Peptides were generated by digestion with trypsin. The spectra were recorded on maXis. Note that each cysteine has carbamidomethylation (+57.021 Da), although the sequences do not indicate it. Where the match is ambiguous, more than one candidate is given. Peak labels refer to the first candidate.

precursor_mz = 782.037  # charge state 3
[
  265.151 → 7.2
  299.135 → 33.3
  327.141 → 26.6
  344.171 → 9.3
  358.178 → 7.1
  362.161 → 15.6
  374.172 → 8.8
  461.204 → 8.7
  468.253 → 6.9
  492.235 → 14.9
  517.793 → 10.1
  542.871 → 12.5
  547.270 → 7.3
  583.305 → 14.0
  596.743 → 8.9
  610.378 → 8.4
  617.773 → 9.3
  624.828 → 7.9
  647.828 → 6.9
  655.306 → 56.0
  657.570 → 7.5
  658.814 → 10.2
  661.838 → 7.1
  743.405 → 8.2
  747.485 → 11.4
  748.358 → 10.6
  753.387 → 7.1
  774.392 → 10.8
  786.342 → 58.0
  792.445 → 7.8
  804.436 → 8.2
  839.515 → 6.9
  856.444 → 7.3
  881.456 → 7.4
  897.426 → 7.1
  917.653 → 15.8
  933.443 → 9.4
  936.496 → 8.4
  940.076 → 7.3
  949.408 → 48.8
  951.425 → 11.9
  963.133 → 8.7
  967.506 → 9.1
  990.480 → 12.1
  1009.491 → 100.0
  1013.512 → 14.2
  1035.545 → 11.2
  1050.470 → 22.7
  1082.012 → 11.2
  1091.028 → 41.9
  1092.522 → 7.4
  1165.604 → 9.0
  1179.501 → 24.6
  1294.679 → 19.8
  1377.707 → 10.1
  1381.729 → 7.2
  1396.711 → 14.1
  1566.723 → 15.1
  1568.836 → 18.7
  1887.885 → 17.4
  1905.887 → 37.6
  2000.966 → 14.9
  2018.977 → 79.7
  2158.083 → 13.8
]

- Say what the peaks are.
  a2 (299.135), y2-17 (344.171), internal VMET (461.204), b7^2+ (468.253), y3 (492.235), b8^2+ (517.793), b9^2+ (583.305), b10^2+ (647.828), y4 (655.306), y5 (786.342), y6 (949.408), y15^2+ (1009.491), y7 (1050.470), y16-18^2+ (1082.012), y16^2+ (1091.028), b9 (1165.604), y8 (1179.501), b11-18 (1377.707), y14-17 (1887.885), y15-17 (2000.966)

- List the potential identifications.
  #1 YYILRPEVMETYMYMWR 0.99

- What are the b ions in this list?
  b7, b8, b9 and b10.

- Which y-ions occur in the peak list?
  y3, y4, y5, y6, y7, y8, y15 and y16.

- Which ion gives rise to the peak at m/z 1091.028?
  The ion y16^2+ accounts for m/z 1091.028: the last 16 residues (YILRPEVMETYMYMWR), charge 2+.